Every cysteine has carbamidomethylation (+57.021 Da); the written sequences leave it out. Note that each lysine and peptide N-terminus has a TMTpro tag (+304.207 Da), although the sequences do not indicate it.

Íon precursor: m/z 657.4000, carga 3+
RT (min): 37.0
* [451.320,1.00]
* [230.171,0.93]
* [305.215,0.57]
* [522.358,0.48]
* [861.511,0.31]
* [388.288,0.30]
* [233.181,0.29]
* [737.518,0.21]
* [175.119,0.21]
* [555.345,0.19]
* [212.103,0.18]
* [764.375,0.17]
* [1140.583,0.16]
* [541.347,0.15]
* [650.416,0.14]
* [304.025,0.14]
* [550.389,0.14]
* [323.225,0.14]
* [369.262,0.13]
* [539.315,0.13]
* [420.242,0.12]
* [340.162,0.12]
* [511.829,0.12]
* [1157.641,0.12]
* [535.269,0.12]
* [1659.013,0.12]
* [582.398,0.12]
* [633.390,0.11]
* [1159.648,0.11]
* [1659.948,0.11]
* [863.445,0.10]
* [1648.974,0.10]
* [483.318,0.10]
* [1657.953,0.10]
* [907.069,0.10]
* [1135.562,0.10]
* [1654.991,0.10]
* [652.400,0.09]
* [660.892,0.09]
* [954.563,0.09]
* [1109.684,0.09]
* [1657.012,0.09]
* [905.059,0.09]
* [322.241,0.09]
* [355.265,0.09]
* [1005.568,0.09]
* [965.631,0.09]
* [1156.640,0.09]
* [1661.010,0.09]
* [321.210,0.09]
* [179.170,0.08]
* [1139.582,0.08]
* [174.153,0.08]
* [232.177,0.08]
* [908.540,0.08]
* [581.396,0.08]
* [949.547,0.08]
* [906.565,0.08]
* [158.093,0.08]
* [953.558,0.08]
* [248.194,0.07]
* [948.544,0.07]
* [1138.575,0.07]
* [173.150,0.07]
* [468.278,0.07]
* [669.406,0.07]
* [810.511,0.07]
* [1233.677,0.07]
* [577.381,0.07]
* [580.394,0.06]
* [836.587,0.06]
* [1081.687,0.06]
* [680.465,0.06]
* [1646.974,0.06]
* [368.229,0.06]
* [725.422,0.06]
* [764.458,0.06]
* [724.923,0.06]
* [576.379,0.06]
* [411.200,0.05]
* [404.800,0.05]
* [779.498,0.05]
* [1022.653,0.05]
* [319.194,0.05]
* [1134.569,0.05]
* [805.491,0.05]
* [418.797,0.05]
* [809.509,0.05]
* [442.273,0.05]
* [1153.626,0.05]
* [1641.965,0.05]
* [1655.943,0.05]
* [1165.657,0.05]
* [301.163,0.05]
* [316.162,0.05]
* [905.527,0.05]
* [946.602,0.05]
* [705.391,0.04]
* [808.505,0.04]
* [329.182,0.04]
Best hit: KVEGSPNQAK (99%)
PTMs: only the fixed ones | Chemical formula: C68[13C]21H151N17[15N]6O25 | Calculated mass: 1969.1778 Da | Cleavages seen: 9 of 9 | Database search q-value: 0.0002 | Taxon: Rattus norvegicus | Precursor neutral mass: 1969.178 Da | Order taken from the database: none
Annotated peaks: 305.215 tag ion; 340.162 int. PNQ; 369.262 b1^2; 411.200 int. PNQA; 418.797 b2^2; 451.320 y1; 483.318 b3^2; 511.829 b4^2; 522.358 y2; 555.345 b5^2; 633.390 y3-17; 650.416 y3; 660.892 b7^2; 724.923 b8^2; 725.422 b8^2 isotope; 737.518 b1; 764.458 y4; 836.587 b2; 861.511 y5; 948.544 y6; 949.547 y6 isotope; 965.631 b3; 1005.568 y7; 1022.653 b4; 1081.687 a5; 1109.684 b5; 1233.677 y9

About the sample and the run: Origin (species): Rattus norvegicus. Tissue lysed in RIPA buffer with inhibitors; SP3 digestion with trypsin; TMTpro 16-plex labelling; two fractions; nano-LC (UltiMate 3000, NanoMate ESI) on Q Exactive HF, top-15 data-dependent acquisition. Sample details: strain: Wistar (RjHan:WI), male; material: liver; fraction: 1. Proteins were cut into peptides with trypsin. The instrument in this experiment was Q Exactive HF; ions were fragmented by HCD.